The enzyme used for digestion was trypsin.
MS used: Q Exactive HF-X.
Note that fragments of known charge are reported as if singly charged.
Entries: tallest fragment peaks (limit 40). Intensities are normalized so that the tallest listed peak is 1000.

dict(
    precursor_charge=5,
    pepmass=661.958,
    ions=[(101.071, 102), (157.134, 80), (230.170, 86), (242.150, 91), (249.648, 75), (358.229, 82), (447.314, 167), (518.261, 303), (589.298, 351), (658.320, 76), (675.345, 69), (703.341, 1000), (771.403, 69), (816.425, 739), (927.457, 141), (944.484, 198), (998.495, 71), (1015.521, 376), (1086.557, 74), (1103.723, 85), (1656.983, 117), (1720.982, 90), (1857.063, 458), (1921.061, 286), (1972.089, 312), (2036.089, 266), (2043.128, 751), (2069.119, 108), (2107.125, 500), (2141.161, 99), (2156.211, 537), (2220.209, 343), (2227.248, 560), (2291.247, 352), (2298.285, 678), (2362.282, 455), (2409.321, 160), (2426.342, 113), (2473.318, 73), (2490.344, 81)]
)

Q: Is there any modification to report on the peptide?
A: Yes, this peptide carries a TMT 6/10/11-plex tag on the N-terminus, carbamidomethylation on C2, oxidation on M18, a TMT 6/10/11-plex tag on K21 and a TMT 6/10/11-plex tag on K24.

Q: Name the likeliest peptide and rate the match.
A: [TMT6plex]-QC[Carbamidomethyl]ANLQAAIADAEQRGEM[Oxidation]ALK[TMT6plex]DAK[TMT6plex] (0.99)

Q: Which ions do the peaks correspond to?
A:
703.341,b(4)
2043.128,y(15)-CH4SO
816.425,b(5)
2298.285,y(18)-CH4SO
2227.248,y(17)-CH4SO
2156.211,y(16)-CH4SO
2107.125,y(15)
1857.063,y(13)-CH4SO
2362.282,y(18)
1015.521,b(7)
2291.247,y(17)
589.298,b(3)
2220.209,y(16)
1972.089,y(14)-CH4SO
518.261,b(2)
1921.061,y(13)
2036.089,y(14)
944.484,b(6)
447.314,y(2)
927.457,b(6)-NH3
1656.983,y(11)-CH4SO
2426.342,y(19)-CH4SO
101.071,Q immonium
242.150,internal LQ
1720.982,y(11)
230.170,intact tag
1103.723,y(6)
358.229,b(1)
2490.344,y(19)
1086.557,b(8)
2473.318,y(19)-NH3
998.495,b(7)-NH3
675.345,a(4)

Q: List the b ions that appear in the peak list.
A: b1, b2, b3, b4, b5, b6, b7 and b8.

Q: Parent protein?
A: Keratin, type II cytoskeletal 6A (KRT6A, P02538), residues 401 to 424; number of other genes with the same peptide: 1.

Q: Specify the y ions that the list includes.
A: y2, y6, y11, y13, y14, y15, y16, y17, y18 and y19.